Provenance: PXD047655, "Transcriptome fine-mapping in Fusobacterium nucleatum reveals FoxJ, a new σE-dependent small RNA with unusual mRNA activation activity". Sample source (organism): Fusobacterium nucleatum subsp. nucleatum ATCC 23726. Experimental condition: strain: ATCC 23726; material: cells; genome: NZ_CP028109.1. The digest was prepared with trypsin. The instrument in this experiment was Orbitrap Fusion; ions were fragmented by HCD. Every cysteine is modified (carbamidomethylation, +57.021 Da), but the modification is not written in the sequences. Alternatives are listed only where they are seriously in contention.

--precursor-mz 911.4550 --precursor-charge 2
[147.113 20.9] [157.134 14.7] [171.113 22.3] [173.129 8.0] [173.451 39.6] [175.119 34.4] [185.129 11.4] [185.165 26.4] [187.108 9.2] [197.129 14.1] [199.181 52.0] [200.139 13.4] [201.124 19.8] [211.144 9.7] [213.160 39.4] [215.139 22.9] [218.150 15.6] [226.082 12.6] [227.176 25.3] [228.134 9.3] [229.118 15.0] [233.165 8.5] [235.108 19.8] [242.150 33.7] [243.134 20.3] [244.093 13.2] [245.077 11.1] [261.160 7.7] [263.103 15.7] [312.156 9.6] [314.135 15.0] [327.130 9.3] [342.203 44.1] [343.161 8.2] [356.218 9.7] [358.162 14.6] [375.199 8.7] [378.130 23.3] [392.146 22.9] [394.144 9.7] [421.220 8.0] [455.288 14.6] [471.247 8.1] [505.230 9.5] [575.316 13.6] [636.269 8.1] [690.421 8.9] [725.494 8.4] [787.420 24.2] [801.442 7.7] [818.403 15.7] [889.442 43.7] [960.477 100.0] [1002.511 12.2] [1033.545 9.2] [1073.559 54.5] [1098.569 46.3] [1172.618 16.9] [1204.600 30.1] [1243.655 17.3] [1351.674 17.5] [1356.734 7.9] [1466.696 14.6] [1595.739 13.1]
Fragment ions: 175.12 is y1+, 199.18 is a2+, 227.18 is b2+, 356.22 is b3+, 358.16 is int. IED, 375.20 is y3+, 392.15 is int. EDF, 394.14 is int. DFM, 471.25 is b4+, 505.23 is int. IEDF, 575.32 is y5+, 818.40 is y7+, 889.44 is y8+, 960.48 is y9+, 1073.56 is y10+, 1204.60 is y11+, 1351.67 is y12+, 1466.70 is y13+, 1595.74 is y14+
Interpretation: IIEDFMIAANETVAER (0.99)
Formula: C79H128N20O27S
Calculated mass: 1820.8978 Da
Backbone bonds with an ion: 11 of 15
Protein's organism: Fusobacterium nucleatum
Precursor neutral mass: 1820.895 Da
Residues the ladder does not order: N10-E11, T12-V13, A14-E15